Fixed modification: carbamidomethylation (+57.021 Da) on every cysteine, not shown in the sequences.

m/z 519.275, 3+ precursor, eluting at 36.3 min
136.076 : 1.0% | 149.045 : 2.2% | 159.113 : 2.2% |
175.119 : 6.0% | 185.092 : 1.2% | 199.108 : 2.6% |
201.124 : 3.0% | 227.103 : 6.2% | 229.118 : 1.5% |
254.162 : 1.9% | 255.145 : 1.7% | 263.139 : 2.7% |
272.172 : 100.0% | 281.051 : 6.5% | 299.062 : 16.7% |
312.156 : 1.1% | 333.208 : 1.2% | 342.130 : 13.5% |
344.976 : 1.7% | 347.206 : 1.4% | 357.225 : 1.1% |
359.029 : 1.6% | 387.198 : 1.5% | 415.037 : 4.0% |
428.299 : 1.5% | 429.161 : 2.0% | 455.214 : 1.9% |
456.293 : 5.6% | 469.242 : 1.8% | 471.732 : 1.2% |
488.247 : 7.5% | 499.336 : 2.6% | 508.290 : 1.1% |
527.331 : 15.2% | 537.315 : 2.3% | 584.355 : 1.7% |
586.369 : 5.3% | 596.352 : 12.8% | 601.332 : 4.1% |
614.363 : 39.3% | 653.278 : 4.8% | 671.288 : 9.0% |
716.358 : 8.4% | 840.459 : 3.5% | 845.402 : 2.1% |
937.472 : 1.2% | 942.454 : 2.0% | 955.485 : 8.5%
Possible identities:
1) RLSVASPEDLTDPR: 0.99
Matched intensity: 84%
Protein match: Mucin-20 (MUC20, Q8N307)
Measured neutral mass: 1554.803 Da
Order taken from the database: R1-S3
Matched peaks:
  175.119 y1
  185.092 internal SP
  199.108 internal PE-CO
  201.124 internal LS
  227.103 internal PE
  229.118 internal DL
  254.162 y2-H2O
  255.145 y2-NH3
  272.172 y2
  342.130 internal PED
  347.206 b7-H2O++
  357.225 b3
  387.198 y3
  428.299 a4
  429.161 internal SPED
  455.214 internal PEDL
  456.293 b4
  469.242 b9-H2O++
  471.732 y8++
  488.247 y4
  499.336 a5
  527.331 b5
  586.369 a6
  596.352 b6-H2O
  601.332 y5
  614.363 b6
  671.288 internal PEDLTD
  716.358 y6
  840.459 b8
  845.402 y7
  937.472 b9-H2O
  942.454 y8
  955.485 b9

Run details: Sampled organism(s): Homo sapiens. Method used for fragmentation: HCD.